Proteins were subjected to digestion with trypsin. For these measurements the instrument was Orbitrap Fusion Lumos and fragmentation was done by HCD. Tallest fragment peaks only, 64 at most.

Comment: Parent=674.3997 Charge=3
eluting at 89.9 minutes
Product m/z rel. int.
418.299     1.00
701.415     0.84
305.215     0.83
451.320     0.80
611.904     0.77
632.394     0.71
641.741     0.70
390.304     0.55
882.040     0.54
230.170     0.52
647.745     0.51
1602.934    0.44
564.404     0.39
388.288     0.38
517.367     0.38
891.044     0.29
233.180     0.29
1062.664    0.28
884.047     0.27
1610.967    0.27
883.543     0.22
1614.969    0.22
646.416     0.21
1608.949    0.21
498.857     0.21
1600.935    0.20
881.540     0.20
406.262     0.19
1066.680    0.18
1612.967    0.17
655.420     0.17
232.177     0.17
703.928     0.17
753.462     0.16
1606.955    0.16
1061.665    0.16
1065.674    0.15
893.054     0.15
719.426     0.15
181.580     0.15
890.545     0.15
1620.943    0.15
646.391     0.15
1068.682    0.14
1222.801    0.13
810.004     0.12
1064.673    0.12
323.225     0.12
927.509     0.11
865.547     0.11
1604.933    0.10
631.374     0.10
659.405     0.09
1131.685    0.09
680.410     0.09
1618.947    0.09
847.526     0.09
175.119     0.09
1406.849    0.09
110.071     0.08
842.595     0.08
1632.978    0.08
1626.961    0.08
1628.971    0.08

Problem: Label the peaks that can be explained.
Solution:
ion	m/z
whole tag	305.215
a1	390.304
b1	418.299
y1	451.320
y3(2+)	498.857
b2	517.367
y2	564.404
y5(2+)	611.904
b3	632.394
precursor-H3PO4(3+)	641.741
y6-H3PO4(2+)	646.416
int PEK[+304.2071]	659.405
b7-H3PO4(2+)	680.410
b4-H3PO4	701.415
y7-H3PO4(2+)	703.928
y8-H3PO4(2+)	753.462
b6-H3PO4	927.509
y5	1222.801
y7-H3PO4	1406.849

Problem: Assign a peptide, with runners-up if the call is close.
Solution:
#1 [+304.2071]-IVDS[+79.9663]PEK[+304.2071]LK[+304.2071] (prob. 99%)

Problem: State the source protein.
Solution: Kinetochore protein Nuf2 (NUF2, Q9BZD4), residues 244 to 252.